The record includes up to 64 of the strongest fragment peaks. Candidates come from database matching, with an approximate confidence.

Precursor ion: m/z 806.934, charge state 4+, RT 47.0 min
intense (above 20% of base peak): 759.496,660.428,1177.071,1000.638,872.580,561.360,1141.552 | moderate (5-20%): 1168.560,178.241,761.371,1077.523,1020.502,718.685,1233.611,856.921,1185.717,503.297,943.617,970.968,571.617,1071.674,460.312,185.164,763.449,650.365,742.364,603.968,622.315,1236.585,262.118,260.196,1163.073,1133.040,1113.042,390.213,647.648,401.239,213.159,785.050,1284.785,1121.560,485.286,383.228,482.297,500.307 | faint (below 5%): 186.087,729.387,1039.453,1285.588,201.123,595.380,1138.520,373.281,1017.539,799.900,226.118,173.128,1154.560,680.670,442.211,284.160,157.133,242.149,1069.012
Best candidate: FNKLFLNEDDKPHNPMVNAGAIVVTSLIK
Reliability: 0.99
Bonds covered: 22 of 28
Precursor neutral mass: 3223.707 Da
Order not fixed by the main ion series: F1-N2, N7-D9, K11-H13, I28-K29
What each peak is: 260.196 [y_2 +IK], 373.281 [y_3 +L], 460.312 [y_4 +S], 561.360 [y_5 +T], 660.428 [y_6 +V], 759.496 [y_7 +V], 872.580 [y_8 +I], 943.617 [y_9 +A], 1000.638 [y_10 +G], 1071.674 [y_11 +A], 1185.717 [y_12 +N], 1284.785 [y_13 +V], 262.118 [b_2 +FN], 390.213 [b_3 +K], 503.297 [b_4 +L], 650.365 [b_5 +F], 763.449 [b_6 +L], 1121.560 [b_9 +NED], 1236.585 [b_10 +D], 799.900 [b_13^2 +KPH], 856.921 [b_14^2 +N], 571.617 [b_14^3], 603.968 [b_15^3 +P], 970.968 [b_16^2 +M], 647.648 [b_16^3], 1020.502 [b_17^2 +V], 680.670 [b_17^3], 1077.523 [b_18^2 +N], 718.685 [b_18^3], 1113.042 [b_19^2 +A], 742.364 [b_19^3], 1141.552 [b_20^2 +G], 761.371 [b_20^3], 1177.071 [b_21^2 +A], 785.050 [b_21^3], 1233.611 [b_22^2 +I], 485.286 [b_4-18], 1069.012 [b_18-17^2], 1133.040 [b_20-17^2], 1168.560 [b_21-17^2], 173.128 [internal VT-28], 185.164 [internal IV-28], 186.087 [internal NA], 201.123 [internal VT], 213.159 [internal IV], 242.149 [internal GAI], 401.239 [internal VTSL], 442.211 [internal NPMV]

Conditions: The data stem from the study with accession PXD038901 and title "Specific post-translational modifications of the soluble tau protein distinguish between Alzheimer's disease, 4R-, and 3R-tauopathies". The specimen is from Homo sapiens. Experimental condition: material: post mortem brain cortex. Digestion protease: trypsin. Acquired on Orbitrap Fusion Lumos with HCD.